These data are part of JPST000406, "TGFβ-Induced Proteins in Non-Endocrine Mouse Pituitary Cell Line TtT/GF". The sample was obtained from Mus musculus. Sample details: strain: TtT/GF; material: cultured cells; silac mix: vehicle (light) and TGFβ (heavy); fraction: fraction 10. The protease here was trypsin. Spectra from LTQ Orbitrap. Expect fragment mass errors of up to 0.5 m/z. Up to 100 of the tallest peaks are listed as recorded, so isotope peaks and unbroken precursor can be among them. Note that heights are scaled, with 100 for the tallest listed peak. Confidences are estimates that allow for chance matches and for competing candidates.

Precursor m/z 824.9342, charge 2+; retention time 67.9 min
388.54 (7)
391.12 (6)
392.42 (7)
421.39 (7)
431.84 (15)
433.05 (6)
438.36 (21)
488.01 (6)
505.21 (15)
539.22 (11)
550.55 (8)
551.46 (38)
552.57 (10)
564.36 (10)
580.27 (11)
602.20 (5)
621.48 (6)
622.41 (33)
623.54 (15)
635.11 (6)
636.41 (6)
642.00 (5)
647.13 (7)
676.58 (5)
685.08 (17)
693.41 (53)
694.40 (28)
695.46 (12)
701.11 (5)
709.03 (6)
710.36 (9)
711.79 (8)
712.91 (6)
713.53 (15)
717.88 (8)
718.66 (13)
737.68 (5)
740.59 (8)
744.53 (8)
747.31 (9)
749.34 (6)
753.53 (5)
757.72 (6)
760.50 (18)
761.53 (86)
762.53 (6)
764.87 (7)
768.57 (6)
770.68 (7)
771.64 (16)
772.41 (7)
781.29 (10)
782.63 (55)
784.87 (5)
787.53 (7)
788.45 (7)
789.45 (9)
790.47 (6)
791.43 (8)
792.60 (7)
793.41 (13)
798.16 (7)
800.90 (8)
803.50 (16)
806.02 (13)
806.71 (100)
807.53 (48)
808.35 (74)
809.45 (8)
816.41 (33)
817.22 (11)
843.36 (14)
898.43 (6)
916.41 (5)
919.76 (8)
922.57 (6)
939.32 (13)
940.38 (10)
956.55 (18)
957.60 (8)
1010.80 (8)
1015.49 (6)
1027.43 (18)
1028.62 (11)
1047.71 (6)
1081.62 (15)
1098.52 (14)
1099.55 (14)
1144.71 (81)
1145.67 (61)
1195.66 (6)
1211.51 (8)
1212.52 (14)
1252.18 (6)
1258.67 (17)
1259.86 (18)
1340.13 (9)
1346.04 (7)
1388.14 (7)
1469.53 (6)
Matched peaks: no assignments
Best candidate: not identified
Neutral mass: 1647.854 Da